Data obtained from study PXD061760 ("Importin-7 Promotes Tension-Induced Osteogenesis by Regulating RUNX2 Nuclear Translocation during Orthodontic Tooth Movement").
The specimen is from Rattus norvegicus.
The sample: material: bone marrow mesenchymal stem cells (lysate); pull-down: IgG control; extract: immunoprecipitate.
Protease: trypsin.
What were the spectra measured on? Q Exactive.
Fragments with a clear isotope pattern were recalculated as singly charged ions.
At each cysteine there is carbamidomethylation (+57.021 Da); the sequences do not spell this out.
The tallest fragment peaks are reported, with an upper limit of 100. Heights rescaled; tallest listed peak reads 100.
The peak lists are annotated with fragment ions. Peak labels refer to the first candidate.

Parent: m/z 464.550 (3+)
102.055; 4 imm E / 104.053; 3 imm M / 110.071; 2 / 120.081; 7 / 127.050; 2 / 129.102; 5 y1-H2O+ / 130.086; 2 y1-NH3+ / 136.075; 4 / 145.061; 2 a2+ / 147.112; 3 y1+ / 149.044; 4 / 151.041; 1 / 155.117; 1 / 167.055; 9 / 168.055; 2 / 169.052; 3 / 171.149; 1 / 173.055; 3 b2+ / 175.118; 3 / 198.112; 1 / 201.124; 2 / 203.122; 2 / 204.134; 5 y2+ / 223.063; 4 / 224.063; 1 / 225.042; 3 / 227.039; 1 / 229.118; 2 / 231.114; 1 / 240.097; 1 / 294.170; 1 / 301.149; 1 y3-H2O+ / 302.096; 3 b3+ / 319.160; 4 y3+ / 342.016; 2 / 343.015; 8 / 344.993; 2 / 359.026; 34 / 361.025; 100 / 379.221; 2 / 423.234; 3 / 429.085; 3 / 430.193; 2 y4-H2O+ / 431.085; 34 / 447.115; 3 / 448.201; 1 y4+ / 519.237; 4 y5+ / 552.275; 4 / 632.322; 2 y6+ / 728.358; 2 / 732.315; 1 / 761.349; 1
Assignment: GDEVMVELAEN[Deamidated]GK, fairly high, 90%
Formula: C57H94N14O24S | Matched intensity: 14% | Protein: Myosin-10 (Myh10, Q9JLT0) | Taxon: Rattus norvegicus | Residues whose order the peaks leave open: G1-D2, V4-E7